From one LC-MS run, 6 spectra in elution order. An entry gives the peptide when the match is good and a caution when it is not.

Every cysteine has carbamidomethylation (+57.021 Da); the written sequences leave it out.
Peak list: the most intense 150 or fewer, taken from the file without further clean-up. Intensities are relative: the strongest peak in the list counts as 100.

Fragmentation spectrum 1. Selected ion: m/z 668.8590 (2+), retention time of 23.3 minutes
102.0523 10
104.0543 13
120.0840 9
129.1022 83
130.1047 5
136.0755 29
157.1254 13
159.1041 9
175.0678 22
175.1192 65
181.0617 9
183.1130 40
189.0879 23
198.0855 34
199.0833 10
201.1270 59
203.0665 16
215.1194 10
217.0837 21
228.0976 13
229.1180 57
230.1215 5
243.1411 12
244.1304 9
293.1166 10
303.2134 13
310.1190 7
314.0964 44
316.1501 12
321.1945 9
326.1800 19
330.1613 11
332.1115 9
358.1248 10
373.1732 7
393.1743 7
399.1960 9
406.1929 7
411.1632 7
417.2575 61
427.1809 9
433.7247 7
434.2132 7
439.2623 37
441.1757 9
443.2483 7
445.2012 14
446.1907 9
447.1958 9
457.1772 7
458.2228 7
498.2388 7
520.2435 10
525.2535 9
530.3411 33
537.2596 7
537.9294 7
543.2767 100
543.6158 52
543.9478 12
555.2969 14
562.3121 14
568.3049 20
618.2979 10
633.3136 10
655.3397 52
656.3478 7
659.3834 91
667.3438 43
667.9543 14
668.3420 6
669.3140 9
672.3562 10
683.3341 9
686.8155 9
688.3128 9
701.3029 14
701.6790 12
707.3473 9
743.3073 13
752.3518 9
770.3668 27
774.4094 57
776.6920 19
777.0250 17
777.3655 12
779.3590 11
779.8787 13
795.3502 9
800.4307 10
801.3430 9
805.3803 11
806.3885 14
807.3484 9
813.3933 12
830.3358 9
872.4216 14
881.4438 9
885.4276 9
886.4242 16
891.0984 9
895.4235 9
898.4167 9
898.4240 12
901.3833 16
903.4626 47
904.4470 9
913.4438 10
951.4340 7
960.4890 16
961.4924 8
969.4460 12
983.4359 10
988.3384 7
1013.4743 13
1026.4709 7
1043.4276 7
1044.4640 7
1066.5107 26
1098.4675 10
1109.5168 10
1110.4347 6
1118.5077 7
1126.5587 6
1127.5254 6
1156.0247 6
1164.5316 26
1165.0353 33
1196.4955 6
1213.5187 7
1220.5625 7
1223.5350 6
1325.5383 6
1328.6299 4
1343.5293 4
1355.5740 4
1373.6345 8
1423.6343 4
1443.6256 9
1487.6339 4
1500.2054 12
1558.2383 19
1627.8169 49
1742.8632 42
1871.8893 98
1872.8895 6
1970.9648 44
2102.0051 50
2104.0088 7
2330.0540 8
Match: no peptide assigned

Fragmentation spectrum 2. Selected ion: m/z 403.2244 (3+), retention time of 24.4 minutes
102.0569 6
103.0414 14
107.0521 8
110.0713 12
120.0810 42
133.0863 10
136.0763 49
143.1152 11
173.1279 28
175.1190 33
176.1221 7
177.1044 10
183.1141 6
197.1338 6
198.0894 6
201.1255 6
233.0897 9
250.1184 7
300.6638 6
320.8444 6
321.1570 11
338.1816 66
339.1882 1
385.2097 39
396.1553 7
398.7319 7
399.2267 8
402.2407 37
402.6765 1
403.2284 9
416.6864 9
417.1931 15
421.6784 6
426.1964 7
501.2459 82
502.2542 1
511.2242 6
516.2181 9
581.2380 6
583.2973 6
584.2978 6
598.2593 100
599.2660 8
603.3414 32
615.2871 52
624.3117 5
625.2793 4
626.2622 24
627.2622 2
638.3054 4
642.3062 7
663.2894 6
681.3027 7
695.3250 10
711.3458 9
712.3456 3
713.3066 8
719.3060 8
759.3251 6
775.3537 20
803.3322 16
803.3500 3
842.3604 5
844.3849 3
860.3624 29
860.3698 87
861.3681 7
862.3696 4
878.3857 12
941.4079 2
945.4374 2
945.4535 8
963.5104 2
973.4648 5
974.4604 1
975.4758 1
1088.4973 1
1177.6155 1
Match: unknown

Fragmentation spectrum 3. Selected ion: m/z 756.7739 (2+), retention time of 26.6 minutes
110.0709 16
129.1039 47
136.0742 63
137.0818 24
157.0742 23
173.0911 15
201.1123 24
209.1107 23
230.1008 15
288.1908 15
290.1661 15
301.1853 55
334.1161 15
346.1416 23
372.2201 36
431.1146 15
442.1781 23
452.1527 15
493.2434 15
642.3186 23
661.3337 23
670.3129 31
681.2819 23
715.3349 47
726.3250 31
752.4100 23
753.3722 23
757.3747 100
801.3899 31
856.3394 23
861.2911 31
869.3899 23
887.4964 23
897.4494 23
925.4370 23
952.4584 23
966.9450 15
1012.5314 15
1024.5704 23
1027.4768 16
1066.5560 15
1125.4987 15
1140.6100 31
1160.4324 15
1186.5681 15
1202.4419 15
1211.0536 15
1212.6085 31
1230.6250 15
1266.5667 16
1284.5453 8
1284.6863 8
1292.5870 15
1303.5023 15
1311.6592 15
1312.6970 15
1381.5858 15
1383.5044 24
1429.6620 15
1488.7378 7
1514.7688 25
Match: not identified

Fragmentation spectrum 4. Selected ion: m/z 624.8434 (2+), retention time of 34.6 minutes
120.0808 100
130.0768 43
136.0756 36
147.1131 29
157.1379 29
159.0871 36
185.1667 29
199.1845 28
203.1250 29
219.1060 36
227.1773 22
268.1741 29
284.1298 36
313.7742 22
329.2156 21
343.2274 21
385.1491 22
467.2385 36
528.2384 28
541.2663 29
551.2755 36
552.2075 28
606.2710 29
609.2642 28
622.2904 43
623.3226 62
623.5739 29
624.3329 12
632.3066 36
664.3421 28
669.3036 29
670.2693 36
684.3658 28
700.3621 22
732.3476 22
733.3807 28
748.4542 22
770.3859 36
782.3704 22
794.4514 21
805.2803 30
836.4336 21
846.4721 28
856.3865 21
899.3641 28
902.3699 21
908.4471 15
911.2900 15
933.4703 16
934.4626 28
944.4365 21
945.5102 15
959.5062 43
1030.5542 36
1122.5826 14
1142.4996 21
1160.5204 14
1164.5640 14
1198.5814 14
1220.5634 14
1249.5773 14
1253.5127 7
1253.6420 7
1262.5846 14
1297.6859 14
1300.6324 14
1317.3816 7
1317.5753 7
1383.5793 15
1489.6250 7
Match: none found

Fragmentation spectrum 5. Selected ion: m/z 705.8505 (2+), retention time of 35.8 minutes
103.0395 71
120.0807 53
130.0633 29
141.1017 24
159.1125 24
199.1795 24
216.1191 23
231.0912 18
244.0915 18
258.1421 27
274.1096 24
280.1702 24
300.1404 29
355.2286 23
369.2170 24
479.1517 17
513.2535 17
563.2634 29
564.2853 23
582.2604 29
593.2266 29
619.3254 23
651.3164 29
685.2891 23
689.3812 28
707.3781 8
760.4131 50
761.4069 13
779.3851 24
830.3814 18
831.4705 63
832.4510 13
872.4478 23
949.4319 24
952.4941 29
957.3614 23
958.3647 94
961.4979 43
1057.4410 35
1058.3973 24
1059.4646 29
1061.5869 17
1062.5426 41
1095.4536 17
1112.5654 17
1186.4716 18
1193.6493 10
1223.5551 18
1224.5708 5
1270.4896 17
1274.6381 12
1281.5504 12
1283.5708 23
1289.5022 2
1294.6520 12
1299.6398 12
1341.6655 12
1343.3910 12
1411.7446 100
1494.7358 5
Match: no confident match

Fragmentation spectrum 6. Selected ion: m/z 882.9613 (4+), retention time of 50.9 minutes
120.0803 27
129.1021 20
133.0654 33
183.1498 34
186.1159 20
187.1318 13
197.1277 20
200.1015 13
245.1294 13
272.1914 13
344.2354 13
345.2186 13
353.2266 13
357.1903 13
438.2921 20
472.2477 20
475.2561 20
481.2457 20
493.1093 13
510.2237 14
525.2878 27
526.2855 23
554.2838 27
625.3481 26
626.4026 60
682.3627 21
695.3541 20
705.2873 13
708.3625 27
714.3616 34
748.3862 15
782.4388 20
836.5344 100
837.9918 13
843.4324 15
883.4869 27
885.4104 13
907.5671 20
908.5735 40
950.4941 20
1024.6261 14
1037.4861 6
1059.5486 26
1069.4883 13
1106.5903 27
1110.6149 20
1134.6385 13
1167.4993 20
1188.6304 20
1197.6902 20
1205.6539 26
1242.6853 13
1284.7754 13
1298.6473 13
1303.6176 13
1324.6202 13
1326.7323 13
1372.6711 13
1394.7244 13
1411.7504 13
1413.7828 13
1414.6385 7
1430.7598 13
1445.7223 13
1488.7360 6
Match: GVPVLSEVPNNVFFSPFSSISQSSDAPLPLLQR
Confidence: low, 60%
Assignments: immonium F (120.0803); a2 (129.1021); internal-VFFS (481.2457); internal-PVLSE (526.2855); y5 (626.4026); y7 (836.5344); y8 (907.5671); b11 (1106.5903); b12-NH3 (1188.6304); b12 (1205.6539); y13-NH3 (1394.7244); y13 (1411.7504); y27 2+ (1488.7360)

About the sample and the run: Sample from Cucumis melo var. momordica. Experimental condition: material: phloem sap extracellular vesicles. The enzyme used for digestion was trypsin. The spectra were recorded on TripleTOF 5600.